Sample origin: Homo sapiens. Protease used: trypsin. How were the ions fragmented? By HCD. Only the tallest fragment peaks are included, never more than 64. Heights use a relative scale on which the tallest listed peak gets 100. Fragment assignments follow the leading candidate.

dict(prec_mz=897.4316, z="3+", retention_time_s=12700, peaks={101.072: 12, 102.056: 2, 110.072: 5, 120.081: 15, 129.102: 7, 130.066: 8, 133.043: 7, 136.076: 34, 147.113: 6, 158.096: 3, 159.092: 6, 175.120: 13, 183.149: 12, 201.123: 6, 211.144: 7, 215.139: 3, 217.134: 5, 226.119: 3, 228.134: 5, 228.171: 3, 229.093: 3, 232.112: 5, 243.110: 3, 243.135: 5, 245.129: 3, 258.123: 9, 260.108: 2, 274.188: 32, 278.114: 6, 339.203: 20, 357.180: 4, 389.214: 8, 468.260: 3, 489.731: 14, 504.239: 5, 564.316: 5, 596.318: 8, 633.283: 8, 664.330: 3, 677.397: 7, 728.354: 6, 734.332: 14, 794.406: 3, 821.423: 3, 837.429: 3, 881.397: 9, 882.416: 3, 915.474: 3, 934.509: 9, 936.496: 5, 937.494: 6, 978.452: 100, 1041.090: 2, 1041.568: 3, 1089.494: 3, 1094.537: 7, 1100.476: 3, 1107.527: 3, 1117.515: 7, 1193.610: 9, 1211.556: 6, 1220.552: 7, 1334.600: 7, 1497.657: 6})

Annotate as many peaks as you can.
| m/z | ion |
|---|---|
| 175.12 | y1 |
| 274.19 | y2 |
| 389.21 | y3 |
| 504.24 | y4 |
| 633.28 | y5 |
| 734.33 | y6 |
| 881.40 | y7 |
| 978.45 | y8 |
| 489.73 | y8(2+) |
| 1220.55 | y10 |
| 1334.60 | y11 |
| 1497.66 | y12 |
| 258.12 | b2 |
| 468.26 | b4 |
| 596.32 | b5 |
| 821.42 | b8 |
| 934.51 | b9 |
| 1094.54 | b10 |
| 1193.61 | b11 |
| 1089.49 | y9-NH3 |
| 183.15 | int PL-CO |
| 211.14 | int PL |
| 217.13 | int PF-CO |
| 226.12 | int QP |
| 229.09 | int NN |
| 232.11 | int C[+57.0215]V-CO |
| 243.11 | int NQ |
| 245.13 | int PF |
| 260.11 | int C[+57.0215]V |
| 278.11 | int YN |
| 339.20 | int PLQ |
| 564.32 | int PLQGPA |
| 101.07 | imm(Q) |
| 102.06 | imm(E) |
| 120.08 | imm(F) |
| 133.04 | imm(C(cam)) |
| 136.08 | imm(Y) |
| 159.09 | imm(W) |

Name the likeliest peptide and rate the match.
#1 WAPLQGPALC[+57.0215]VYNNQPFTEDDVR [secure, 99%]

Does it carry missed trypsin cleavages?
Missed cleavages: none.

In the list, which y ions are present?
y1, y2, y3, y4, y5, y6, y7, y8, y10, y11 and y12.